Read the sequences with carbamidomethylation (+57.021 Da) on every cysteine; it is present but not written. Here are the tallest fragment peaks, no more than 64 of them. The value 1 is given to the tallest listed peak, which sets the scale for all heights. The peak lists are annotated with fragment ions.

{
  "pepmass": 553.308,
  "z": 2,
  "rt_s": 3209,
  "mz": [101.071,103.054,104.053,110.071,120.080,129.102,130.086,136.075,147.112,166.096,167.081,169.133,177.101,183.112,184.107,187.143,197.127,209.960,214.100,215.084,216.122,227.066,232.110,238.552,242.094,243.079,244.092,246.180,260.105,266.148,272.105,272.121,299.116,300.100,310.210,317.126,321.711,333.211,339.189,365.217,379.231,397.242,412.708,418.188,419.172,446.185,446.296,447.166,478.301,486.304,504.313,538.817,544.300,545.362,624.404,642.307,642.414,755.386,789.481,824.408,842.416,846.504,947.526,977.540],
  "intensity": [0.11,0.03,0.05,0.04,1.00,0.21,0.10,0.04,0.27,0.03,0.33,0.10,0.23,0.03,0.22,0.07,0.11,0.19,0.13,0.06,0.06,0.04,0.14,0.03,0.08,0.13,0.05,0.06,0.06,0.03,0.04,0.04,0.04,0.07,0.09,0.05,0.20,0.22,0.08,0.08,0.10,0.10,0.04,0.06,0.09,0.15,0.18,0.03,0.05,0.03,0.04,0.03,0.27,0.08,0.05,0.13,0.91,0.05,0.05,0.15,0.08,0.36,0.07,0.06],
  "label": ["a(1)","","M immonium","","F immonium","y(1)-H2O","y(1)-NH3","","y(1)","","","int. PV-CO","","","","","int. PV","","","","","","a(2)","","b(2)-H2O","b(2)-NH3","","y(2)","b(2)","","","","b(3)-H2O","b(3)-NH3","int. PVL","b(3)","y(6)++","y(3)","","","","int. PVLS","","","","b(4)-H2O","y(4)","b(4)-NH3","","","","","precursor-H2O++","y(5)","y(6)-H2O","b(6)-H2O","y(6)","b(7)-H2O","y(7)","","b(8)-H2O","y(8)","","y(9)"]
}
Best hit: QMGFPVLSVK
P(correct): 99%
Formula: C51H84N12O13S
Protein: Aminopeptidase (LOC116307796, A0A6P8J852)
Location: 498-507

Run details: Sample species: Actinia fragacea. The protease here was trypsin. Measured on Q Exactive HF.